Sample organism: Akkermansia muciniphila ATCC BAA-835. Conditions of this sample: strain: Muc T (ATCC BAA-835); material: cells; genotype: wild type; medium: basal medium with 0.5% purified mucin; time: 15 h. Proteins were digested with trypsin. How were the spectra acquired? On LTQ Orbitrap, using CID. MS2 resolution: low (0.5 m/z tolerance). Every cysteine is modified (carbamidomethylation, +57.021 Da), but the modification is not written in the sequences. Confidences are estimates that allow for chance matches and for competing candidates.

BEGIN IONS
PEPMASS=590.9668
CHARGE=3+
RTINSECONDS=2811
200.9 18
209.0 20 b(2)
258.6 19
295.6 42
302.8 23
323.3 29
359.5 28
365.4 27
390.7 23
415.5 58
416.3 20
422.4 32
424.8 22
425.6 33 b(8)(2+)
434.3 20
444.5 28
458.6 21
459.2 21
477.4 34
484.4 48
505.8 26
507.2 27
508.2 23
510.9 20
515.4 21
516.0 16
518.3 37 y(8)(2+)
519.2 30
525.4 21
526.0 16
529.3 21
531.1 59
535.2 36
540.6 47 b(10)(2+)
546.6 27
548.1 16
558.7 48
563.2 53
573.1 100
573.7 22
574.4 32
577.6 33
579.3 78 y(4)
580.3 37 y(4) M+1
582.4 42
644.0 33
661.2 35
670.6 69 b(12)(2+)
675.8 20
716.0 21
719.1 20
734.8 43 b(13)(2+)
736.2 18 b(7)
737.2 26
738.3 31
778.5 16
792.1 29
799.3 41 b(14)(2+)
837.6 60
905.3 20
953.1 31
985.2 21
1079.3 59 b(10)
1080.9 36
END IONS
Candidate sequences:
  HAVPMLSIDDIFEQR | good
Calculated monoisotopic mass: 1769.8771 Da
Share of listed intensity explained: 23%
Protein match: DNA ligase (ligA, B2UL69)
Residues: 116-130
Organism: Akkermansia muciniphila
Neutral mass: 1769.879 Da
Residues the ladder does not order: H1-A2, V3-S7